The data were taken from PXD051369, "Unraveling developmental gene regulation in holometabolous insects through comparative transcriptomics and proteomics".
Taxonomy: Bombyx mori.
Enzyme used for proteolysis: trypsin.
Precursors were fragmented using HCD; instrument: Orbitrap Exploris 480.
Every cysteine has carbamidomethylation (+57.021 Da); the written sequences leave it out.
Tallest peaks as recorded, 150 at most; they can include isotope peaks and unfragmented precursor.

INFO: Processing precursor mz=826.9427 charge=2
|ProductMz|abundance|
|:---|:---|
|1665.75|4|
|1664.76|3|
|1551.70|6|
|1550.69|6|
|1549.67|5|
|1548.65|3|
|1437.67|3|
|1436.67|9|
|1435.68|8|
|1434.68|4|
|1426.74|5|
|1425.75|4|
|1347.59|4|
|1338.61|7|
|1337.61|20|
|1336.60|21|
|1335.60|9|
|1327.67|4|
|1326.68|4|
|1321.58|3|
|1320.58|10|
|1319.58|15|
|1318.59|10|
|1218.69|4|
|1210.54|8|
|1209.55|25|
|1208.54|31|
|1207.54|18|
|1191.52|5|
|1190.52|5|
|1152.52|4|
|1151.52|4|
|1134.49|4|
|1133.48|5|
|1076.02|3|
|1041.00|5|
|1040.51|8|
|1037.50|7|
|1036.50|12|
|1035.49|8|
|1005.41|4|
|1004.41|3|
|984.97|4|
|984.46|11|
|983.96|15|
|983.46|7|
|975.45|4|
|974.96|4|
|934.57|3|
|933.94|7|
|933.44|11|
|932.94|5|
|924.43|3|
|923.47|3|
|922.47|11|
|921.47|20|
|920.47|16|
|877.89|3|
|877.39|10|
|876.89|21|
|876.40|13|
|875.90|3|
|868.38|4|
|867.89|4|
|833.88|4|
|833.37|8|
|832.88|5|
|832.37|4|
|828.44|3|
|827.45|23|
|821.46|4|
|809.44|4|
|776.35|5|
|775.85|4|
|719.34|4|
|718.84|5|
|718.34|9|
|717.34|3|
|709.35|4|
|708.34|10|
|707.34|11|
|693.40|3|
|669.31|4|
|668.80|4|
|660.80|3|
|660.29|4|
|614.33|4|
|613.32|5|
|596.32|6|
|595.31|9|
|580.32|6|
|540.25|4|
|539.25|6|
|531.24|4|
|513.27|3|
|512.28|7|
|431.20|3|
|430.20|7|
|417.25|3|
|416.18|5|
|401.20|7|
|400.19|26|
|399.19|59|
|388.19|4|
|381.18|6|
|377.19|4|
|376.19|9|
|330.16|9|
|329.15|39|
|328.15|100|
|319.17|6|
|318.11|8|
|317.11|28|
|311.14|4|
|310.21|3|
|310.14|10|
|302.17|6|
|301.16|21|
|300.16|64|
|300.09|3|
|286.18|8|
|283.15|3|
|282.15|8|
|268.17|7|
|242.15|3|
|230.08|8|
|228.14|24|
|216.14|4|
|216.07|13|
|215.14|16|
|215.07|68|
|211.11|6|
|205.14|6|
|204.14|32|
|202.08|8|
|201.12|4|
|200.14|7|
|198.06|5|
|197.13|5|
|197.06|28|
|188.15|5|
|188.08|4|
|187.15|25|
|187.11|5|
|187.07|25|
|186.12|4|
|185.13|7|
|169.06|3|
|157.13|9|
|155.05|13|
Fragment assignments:
417.25	y4
580.32	y5 +Y
693.40	y6 +I
821.46	y7 +Q
1326.68	y11
1425.75	y12 +V
228.14	b2 +VQ
211.11	b2-NH3
539.25	b5-NH3
200.14	a2
540.25	b5-NH3 isotope
1327.67	y11 isotope
1426.74	y12 isotope
Candidates, best first: {"VQVNDYIQIYGNVK": "high"}
Precursor error: +8.4 ppm | Cleavages seen: 6 of 13 | Observed mass: 1651.871 Da